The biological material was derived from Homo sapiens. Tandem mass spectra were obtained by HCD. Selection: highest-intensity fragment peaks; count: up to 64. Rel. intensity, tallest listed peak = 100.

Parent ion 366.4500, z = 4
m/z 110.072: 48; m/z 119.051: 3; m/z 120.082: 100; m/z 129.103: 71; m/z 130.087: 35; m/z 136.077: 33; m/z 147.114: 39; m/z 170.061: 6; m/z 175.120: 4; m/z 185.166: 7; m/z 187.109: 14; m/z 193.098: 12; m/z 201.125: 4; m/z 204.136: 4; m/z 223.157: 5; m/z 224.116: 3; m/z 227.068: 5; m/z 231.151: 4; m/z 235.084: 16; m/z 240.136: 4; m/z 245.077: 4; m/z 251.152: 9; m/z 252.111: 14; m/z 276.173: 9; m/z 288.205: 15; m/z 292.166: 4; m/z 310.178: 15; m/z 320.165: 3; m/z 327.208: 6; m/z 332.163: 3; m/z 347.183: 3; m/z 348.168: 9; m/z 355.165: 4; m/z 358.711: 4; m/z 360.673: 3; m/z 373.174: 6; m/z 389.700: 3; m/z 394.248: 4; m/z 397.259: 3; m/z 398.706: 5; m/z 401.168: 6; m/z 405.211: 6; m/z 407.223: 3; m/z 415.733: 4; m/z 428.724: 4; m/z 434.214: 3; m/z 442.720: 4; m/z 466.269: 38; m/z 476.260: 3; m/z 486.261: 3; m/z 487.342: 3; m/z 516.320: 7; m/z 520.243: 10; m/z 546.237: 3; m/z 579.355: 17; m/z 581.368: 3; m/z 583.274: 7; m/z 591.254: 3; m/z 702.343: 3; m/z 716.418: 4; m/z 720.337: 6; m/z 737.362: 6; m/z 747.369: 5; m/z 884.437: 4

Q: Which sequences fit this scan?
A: FKEDLNHLVGYK
Assignment confidence: 0.99

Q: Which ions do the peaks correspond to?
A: F immonium at 120.082, y1-H2O at 129.103, H immonium at 110.072, y1 at 147.114, y4 at 466.269, y1-NH3 at 130.087, Y immonium at 136.077, y5 at 579.355, y2 at 310.178, b4-NH3^2 at 252.111, b4 at 520.243, HL internal at 251.152, b2 at 276.173, KED internal at 373.174, ED-H2O internal at 227.068, b6 at 747.369, HL-CO internal at 223.157, ED internal at 245.077, y2-H2O at 292.166, y7^2 at 415.733, b7 at 884.437, y6^2 at 358.711, y6 at 716.418, b7^2 at 442.720, KED-H2O internal at 355.165, y7-NH3^2 at 407.223, VGY internal at 320.165, KEDL internal at 486.261